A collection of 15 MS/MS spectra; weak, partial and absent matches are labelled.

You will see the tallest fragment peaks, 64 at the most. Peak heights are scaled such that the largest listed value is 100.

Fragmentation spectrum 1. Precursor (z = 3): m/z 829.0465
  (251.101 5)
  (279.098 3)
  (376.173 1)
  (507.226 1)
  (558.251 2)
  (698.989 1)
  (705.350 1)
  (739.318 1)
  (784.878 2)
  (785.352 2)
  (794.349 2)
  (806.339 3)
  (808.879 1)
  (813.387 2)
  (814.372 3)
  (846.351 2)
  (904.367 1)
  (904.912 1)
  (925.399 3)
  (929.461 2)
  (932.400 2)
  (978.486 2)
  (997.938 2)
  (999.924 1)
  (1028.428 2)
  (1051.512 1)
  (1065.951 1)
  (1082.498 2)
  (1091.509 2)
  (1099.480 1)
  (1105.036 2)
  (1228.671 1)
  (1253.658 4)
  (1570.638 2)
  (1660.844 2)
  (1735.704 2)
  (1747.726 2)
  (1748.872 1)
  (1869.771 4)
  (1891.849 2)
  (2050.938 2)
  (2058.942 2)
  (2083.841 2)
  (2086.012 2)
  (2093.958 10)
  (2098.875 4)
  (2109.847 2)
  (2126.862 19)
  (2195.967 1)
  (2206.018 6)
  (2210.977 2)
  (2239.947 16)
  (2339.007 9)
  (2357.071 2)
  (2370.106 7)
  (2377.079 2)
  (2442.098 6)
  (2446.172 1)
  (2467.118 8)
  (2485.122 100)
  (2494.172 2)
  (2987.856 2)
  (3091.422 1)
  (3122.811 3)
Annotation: none made
Best hit: unidentified

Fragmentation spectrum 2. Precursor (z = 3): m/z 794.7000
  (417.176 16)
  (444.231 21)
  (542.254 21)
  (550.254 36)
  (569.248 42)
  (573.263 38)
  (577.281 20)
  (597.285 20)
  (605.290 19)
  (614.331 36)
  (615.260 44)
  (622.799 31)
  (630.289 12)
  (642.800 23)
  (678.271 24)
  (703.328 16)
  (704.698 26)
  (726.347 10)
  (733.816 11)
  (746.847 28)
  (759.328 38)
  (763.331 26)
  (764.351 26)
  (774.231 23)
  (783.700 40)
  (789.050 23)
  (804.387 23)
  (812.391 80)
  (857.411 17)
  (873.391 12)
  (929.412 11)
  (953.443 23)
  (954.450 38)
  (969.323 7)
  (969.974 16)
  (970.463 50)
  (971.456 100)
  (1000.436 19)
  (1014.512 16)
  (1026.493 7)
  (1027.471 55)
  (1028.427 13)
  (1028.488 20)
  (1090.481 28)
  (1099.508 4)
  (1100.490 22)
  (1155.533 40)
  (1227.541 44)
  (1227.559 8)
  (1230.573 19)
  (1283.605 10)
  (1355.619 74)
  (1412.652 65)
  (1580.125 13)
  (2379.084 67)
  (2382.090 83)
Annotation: y7 (703.328), y9 (873.391), y10 (970.463), y11 (1027.471), y12 (1155.533), y14 (1283.605), y18++ (812.391), y22++ (1026.493), b6 (573.263), b7 (630.289), b8 (759.328), b11 (1000.436), b12 (1099.508), b12++ (550.254), b14 (1227.559), b15 (1355.619), b16 (1412.652), y16-H2O++ (726.347), b14-H2O++ (605.290), b17-NH3++ (746.847), precursor (2382.090)
Best hit: GESGNKGEPGSVGAQGPP(ox)GPSGEEGK (35%)

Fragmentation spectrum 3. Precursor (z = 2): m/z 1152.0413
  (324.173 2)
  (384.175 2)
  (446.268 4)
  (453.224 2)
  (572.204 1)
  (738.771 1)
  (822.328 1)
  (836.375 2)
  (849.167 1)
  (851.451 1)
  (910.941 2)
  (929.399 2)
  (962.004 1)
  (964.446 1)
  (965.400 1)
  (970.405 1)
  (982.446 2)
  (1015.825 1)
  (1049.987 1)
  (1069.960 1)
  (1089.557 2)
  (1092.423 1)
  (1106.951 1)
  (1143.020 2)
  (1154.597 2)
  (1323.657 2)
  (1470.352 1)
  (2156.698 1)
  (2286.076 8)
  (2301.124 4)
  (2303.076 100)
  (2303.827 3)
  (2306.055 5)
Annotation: y4 (446.268), y7 (851.451), y16++ (910.941), b9 (982.446), b17++ (929.399), y19-H2O++ (1049.987), b9-H2O (964.446), b9-NH3 (965.400), precursor-H2O++ (1143.020), precursor (2303.076)
Best hit: EGQPAFHNTPGAMNYELPTTK (60%)

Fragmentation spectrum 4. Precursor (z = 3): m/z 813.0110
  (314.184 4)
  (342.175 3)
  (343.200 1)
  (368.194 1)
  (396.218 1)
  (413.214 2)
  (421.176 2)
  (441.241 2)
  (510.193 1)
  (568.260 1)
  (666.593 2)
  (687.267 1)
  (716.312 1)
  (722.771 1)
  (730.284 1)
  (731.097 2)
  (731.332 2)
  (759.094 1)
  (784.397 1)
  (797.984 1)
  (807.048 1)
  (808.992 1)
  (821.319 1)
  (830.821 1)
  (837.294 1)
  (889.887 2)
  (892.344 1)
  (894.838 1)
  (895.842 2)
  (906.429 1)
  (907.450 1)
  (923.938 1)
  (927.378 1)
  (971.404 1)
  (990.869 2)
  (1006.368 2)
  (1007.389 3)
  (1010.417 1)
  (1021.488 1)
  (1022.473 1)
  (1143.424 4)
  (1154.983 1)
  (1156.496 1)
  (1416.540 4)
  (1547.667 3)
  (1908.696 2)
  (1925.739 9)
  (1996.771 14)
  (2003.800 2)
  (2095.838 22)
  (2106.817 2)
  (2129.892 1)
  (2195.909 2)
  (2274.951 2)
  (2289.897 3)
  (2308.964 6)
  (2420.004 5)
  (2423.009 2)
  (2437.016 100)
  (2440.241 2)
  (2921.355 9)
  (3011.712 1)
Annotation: y4 (568.260), y7 (1006.368), y8 (1143.424), y10 (1416.540), y13++ (894.838), y14 (1925.739), y15 (1996.771), y16 (2095.838), y18 (2308.964), y18++ (1154.983), b4 (342.175), b5 (441.241), b9 (906.429), b10 (1021.488), b13++ (716.312), y12-H2O++ (821.319), y14-NH3 (1908.696), a4 (314.184), precursor (2437.016), internal HEQN(deam) (510.193)
Best hit: GANVVAHEQN(deam)SWHDYC(cam)FNC(cam)K (90%) or GANVVAHEQ(deam)NSWHDYC(cam)FNC(cam)K (5%)
Calculated mass: 2436.0012 Da | Explained intensity: 70%

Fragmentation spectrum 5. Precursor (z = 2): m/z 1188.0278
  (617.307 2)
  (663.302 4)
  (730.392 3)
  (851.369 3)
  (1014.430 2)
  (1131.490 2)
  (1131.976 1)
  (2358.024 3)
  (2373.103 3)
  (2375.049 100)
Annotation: y6 (663.302), y8 (851.369), y9 (1014.430), y19++ (1131.490), b5 (617.307), b6 (730.392), precursor (2375.049)
Best hit: LPC(cam)VFIC(cam)EN(deam)NLYGMGTSNER (45%) or LPC(cam)VFIC(cam)ENN(deam)LYGMGTSNER (40%)

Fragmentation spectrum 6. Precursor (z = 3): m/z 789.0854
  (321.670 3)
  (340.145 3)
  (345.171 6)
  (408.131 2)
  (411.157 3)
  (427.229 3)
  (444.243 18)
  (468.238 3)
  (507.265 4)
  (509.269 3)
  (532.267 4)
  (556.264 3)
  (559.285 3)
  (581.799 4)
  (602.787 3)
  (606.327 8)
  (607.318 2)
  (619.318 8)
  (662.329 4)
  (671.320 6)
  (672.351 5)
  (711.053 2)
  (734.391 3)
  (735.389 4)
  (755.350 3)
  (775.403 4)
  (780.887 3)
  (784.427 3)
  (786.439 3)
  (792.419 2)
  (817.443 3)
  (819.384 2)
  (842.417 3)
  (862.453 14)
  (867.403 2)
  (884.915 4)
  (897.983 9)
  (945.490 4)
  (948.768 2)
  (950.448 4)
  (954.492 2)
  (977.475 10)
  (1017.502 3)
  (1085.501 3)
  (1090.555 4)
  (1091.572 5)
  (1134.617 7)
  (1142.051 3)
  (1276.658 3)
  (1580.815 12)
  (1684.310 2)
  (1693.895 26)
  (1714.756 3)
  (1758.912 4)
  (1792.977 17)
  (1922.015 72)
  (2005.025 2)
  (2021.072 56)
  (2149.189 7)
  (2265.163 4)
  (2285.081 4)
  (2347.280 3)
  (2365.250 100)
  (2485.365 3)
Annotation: none made
Best hit: no peptide assigned

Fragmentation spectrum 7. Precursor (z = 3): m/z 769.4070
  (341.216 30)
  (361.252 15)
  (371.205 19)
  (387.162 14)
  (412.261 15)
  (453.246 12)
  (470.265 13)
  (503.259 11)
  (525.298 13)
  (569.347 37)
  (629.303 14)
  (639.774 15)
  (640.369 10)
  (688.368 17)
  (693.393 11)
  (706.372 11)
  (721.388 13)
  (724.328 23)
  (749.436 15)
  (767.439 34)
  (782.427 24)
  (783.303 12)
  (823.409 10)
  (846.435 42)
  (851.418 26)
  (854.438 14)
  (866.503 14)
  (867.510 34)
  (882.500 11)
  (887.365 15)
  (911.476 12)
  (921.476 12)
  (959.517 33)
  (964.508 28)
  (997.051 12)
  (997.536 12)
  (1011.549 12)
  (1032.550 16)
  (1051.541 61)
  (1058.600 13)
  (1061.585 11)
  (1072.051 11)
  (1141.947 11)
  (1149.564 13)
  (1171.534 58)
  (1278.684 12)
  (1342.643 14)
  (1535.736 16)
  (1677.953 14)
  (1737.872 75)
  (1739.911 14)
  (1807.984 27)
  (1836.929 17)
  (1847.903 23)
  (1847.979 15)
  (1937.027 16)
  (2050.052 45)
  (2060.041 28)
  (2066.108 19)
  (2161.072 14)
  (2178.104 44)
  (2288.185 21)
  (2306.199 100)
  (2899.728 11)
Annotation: y3 (361.252), y6 (706.372), y11 (1171.534), y17 (1737.872), y18 (1836.929), y20 (2050.052), y21 (2178.104), b3 (371.205), b4 (470.265), b5 (569.347), b7 (767.439), b8 (866.503), y6-H2O (688.368), y19-H2O++ (959.517), y21-NH3 (2161.072), b4-NH3 (453.246), b7-H2O (749.436), b21-NH3++ (1072.051), precursor (2306.199)
Best hit: KQNVVPTVVAVGGDVDMDVLTK, carrying a sodium ion in place of a proton (+21.982 Da) at an undetermined site (40%)

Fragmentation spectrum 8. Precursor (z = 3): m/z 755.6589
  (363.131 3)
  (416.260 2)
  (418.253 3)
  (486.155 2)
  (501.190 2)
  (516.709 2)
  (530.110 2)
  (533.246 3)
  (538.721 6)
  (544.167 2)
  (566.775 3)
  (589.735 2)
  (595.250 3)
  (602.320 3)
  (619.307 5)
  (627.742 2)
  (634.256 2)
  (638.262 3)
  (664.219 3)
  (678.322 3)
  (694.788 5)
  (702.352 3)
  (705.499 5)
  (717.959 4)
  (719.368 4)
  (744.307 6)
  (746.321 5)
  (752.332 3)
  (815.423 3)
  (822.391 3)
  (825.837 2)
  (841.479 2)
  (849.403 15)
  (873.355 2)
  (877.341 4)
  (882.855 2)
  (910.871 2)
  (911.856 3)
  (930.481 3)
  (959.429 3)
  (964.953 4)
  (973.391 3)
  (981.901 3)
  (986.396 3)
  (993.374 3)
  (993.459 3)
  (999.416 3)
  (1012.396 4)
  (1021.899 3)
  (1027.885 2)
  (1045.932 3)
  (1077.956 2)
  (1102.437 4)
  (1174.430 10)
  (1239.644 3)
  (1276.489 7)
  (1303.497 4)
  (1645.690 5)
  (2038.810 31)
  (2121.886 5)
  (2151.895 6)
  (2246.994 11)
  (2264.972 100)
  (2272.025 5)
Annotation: y5 (619.307), y7 (849.403), y15++ (911.856), y17 (2038.810), y18 (2151.895), b10 (1174.430), b11 (1303.497), b18++ (1045.932), precursor (2264.972)
Best hit: LLSESPFSC(cam)DELTESDNKR plus a calcium ion in place of two protons (+37.947 Da), site not determined (40%)

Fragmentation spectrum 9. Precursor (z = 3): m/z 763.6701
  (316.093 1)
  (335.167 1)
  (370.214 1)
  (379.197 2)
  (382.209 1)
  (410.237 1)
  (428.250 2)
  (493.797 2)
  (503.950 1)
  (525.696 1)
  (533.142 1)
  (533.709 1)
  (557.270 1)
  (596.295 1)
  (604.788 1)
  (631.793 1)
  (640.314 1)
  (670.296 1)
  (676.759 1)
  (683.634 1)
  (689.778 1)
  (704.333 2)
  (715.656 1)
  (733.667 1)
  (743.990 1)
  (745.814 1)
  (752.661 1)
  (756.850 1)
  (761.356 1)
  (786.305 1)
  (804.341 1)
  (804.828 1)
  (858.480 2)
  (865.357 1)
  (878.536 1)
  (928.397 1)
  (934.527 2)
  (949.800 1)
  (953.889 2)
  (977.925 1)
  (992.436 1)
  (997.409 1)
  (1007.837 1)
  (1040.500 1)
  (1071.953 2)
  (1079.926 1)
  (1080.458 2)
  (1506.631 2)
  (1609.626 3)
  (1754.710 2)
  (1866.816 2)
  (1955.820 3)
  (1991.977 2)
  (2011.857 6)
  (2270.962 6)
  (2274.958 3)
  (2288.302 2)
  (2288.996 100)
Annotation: y16++ (953.889), b5 (640.314), b7 (928.397), b13++ (804.341), b14 (1754.710), b16++ (977.925), b17 (2011.857), b18++ (1071.953), b17-H2O++ (997.409), precursor (2288.996)
Best hit: RPEEQC(cam)QDNAELDFISGMK and a sodium ion in place of a proton (+21.982 Da), position not fixed by the fragments (40%)

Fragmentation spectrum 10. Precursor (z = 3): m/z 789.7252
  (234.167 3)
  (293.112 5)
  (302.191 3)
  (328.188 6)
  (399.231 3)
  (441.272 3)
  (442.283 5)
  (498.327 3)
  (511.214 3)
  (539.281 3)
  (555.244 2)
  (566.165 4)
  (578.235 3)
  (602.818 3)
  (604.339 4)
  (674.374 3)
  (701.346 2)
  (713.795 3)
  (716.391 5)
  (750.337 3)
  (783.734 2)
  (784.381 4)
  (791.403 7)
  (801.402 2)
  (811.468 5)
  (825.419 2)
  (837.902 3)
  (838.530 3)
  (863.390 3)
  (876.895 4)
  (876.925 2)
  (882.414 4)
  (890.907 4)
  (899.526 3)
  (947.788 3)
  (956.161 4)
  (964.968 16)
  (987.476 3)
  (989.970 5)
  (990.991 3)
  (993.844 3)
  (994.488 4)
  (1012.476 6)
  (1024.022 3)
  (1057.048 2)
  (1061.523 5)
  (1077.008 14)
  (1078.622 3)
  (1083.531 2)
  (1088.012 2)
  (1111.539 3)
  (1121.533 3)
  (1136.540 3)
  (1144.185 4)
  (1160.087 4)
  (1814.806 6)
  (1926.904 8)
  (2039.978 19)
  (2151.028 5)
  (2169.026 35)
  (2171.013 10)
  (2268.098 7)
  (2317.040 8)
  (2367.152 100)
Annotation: y17 (1926.904), y18 (2039.978), y19 (2169.026), y20 (2268.098), b3 (328.188), b4 (441.272), y6-H2O (701.346), y19-H2O (2151.028), precursor (2367.152)
Best hit: VVELLADIVQNSSLEDSQIEK with a calcium ion in place of two protons (+37.947 Da) (unlocalised) (30%)

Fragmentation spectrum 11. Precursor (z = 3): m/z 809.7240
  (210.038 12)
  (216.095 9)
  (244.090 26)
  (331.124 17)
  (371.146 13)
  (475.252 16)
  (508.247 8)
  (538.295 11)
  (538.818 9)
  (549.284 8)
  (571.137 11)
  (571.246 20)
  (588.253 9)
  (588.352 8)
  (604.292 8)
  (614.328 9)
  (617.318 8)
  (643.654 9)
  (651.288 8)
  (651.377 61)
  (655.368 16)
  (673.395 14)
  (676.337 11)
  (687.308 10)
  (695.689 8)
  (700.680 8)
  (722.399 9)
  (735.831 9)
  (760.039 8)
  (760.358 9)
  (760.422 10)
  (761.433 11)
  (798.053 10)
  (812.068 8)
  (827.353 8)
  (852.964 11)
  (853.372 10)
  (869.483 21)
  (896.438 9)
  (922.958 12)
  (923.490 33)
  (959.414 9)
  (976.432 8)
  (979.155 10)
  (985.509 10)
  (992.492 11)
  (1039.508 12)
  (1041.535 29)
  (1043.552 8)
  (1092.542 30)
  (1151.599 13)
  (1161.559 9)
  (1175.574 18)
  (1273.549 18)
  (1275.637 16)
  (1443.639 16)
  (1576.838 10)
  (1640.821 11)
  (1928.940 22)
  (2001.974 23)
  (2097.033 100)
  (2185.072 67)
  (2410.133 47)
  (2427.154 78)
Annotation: y4 (538.295), y5 (651.377), y7 (869.483), y9 (1041.535), y17 (1928.940), y19 (2097.033), y20++ (1092.542), b2 (244.090), b3 (331.124), b12 (1273.549), b14 (1443.639), b16++ (853.372), b11-H2O++ (571.246), a2 (216.095), precursor (2427.154)
Best hit: DQSPASHEIATNLGDFAISLYR and a sodium ion in place of a proton (+21.982 Da), position not fixed by the fragments (40%)

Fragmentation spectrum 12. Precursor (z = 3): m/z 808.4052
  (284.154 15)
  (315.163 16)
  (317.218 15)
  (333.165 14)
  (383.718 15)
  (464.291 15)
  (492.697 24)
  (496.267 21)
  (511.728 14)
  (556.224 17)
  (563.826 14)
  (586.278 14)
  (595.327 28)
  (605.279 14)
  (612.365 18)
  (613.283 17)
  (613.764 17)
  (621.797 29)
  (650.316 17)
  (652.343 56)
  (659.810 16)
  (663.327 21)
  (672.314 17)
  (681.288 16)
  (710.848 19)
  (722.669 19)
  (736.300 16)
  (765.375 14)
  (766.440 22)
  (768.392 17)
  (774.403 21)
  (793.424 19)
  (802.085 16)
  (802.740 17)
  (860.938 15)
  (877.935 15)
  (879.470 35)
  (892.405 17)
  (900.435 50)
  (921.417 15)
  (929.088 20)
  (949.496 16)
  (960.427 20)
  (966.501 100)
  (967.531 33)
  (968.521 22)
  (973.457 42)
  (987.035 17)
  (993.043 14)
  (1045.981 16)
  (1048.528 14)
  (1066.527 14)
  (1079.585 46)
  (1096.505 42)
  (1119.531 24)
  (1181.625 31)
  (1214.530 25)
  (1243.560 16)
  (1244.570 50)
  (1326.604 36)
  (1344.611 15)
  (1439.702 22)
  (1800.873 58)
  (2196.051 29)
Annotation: y3 (317.218), y4 (464.291), y5 (595.327), y6 (652.343), y8 (879.470), y9 (966.501), y10 (1079.585), b10 (1096.505), b11 (1243.560), b12 (1344.611), y9-NH3 (949.496), y17-H2O (1800.873), b8-NH3 (921.417), b11-H2O++ (613.283), b11-NH3++ (613.764), b12-H2O (1326.604), b13-H2O (1439.702), b16-NH3++ (877.935), precursor-NH3+++ (802.740), internal ISN (315.163)
Best hit: LQPHEFQ(deam)GGTFTISNLGMFGIK (45%) or LQ(deam)PHEFQGGTFTISNLGMFGIK (40%)

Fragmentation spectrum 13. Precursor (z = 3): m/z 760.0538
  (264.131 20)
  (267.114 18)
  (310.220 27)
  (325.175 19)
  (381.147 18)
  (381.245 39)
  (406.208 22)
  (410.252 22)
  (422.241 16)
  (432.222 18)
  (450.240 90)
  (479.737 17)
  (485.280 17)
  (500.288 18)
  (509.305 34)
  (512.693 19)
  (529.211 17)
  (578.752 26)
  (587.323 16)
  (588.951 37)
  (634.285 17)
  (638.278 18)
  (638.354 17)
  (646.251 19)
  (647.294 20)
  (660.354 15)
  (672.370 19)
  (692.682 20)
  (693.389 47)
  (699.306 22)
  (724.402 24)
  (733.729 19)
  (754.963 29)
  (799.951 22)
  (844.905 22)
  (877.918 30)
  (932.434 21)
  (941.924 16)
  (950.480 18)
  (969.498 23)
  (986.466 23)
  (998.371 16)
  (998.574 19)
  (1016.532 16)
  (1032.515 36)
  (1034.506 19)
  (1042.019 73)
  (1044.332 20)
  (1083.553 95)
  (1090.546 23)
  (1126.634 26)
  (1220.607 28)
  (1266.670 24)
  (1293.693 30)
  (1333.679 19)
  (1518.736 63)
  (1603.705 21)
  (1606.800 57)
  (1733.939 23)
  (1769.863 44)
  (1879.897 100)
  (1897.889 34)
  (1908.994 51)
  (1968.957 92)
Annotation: y6 (693.389), y8 (969.498), y9 (1083.553), y10 (1220.607), y11 (1333.679), y14 (1606.800), y15 (1769.863), y16 (1897.889), y17 (1968.957), b4 (381.245), b5 (509.305), b6 (672.370), y16-H2O (1879.897), y18-H2O++ (1032.515)
Best hit: (+26)-VALAQYSDALHNEFQLGTFK (40%)

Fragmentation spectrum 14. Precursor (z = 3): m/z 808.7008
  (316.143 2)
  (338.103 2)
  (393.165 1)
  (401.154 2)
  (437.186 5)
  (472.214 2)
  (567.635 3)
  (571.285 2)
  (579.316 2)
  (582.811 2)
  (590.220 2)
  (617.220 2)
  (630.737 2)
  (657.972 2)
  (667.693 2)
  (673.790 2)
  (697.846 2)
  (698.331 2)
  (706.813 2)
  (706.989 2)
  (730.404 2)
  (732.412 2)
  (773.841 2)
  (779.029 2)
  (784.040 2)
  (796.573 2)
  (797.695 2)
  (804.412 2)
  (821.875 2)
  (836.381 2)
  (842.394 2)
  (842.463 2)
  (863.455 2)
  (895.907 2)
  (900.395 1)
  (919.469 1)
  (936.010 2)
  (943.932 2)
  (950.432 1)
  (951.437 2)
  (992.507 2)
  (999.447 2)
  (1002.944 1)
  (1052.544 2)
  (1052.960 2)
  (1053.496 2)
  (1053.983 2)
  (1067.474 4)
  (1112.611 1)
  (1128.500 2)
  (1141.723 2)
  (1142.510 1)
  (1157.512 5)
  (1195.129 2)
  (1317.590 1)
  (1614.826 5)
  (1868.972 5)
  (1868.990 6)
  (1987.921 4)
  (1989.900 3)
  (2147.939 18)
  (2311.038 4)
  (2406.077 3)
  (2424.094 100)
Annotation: y10++ (582.811), y11 (1317.590), y16++ (943.932), y17 (1987.921), y18 (2147.939), b3 (437.186), b15-NH3++ (900.395), precursor (2424.094)
Best hit: IYC(cam)TDLLNNDLKDSIVC(cam)AMK + a calcium ion in place of two protons (+37.947 Da) (site open) (40%)

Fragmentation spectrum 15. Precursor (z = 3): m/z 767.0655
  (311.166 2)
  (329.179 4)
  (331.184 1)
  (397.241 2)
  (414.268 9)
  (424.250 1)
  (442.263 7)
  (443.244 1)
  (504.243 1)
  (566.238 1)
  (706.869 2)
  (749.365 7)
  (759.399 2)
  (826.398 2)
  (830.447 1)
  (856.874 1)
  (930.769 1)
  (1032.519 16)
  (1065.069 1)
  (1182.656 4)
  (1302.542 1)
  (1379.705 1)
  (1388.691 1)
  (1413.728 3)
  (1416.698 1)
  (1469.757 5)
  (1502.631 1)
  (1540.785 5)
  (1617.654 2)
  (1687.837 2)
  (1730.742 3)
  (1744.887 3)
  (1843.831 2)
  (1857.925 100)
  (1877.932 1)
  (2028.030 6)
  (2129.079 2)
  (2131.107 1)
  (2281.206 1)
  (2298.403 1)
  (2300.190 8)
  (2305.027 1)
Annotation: y7 (749.365), y10 (1032.519), y14++ (706.869), y15 (1469.757), y16 (1540.785), y17 (1687.837), y18 (1744.887), y22 (2129.079), b4 (329.179), b5 (442.263), b8 (759.399), b9 (830.447), b20 (1857.925), b22 (2028.030), b4-H2O (311.166), b5-H2O (424.250), a5 (414.268), internal LP(ox)GL (397.241)
Best hit: GITGLP(ox)GFAGPP(ox)GLP(ox)GLP(ox)GHP(ox)GPR (60%)

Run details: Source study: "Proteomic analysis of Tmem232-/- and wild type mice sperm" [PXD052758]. Species of origin: Mus musculus. Digestion of the proteins employed trypsin. The mass spectrometer used for acquisition was timsTOF Pro. Note that fragments of known charge are reported as if singly charged.